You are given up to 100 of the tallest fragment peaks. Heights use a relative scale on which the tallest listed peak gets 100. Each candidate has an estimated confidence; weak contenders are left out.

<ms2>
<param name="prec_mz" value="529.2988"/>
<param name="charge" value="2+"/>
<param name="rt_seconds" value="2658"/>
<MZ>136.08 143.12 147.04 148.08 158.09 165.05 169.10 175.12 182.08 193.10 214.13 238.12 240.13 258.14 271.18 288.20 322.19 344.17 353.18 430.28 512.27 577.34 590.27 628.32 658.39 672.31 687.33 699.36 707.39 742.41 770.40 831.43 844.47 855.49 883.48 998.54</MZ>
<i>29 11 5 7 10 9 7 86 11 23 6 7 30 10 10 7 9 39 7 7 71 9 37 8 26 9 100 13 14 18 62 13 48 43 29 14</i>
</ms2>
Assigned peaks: 175.12 (y(1) +R) | 288.20 (y(2) +L) | 430.28 (y(4) +AA) | 658.39 (y(6) +EV) | 844.47 (y(7) +W) | 214.13 (b(1) +(+57.02)-R) | 628.32 (b(4) +WEV) | 699.36 (b(5) +A) | 770.40 (b(6) +A) | 883.48 (b(7) +L) | 158.09 (y(1)-NH3) | 271.18 (y(2)-NH3) | 855.49 (a(7))
Interpretation: (+57.02)-RWEVAALR
ID confidence: probable, 85%
Lower-ranked matches: n/a
Explained intensity: 42% | Backbone bonds with an ion: 6 of 7 | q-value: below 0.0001 | Taxon: Mus musculus

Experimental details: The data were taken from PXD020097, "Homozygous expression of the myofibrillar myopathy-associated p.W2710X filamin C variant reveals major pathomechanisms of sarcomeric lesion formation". The material is from Mus musculus. The sample: material: soleus muscle fiber sarcoplasm, laser-microdissected; extract: tryptic digest. Cleavage enzyme: trypsin. Data acquired on Q Exactive.